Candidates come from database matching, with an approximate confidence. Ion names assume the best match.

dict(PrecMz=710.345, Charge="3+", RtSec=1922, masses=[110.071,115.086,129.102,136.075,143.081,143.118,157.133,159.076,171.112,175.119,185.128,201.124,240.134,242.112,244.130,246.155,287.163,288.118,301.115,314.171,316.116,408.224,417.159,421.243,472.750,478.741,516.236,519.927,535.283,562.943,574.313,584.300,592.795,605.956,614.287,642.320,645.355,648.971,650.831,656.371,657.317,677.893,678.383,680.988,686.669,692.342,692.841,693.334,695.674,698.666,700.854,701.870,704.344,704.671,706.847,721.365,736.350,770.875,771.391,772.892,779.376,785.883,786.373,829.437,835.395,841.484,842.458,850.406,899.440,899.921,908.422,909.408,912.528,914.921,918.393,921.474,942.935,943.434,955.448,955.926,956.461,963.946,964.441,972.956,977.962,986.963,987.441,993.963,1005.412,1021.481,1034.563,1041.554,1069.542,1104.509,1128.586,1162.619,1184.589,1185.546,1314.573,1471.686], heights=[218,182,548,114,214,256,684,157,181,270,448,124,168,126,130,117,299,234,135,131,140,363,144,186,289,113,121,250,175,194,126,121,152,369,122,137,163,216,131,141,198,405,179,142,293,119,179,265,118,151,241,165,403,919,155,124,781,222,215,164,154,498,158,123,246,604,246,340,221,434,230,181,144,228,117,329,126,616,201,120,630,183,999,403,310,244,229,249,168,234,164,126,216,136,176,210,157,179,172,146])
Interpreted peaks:
y15-NH3^2	964.441
p-NH3^3	704.671
a2	157.133
b2	185.128
y14-NH3^2	899.921
p-H2O^3	704.344
y15^2	972.956
y14^3	605.956
y6^2	408.224
b16^2	977.962
y4^2	287.163
y16^3	686.669
y7^2	472.750
y1	175.119
y13-NH3^2	835.395
y14^2	908.422
y12-NH3^2	770.875
y14-H2O^2	899.440
y15^3	648.971
y15-H2O^2	963.946
b10	1185.546
b11	1314.573
y11-NH3^2	706.847
y12^2	779.376
y10-NH3^2	642.320
y10^2	650.831
b3	314.171
First choice: ALEEEQEAREELERQNR (firm)
Modified residues: none | Chemical formula: C85H141N29O35 | Calculated mass: 2128.0145 Da | Bonds covered: 9 of 16 | Observed mass: 2128.013 Da | Residues the ladder does not order: Q6-E7, A8-E10, L12-E13, R14-N16
Likely interfering peptide: VADGQISTEVSEAPVASDKPK, charge 3, m/z 710.03; its peaks: b2 171.112, b6 584.300, y6 645.355, y10 1041.554, y11 1128.586

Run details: The study's record names Homo sapiens and Mus musculus. Enzyme used for proteolysis: trypsin. How were the ions fragmented? By HCD.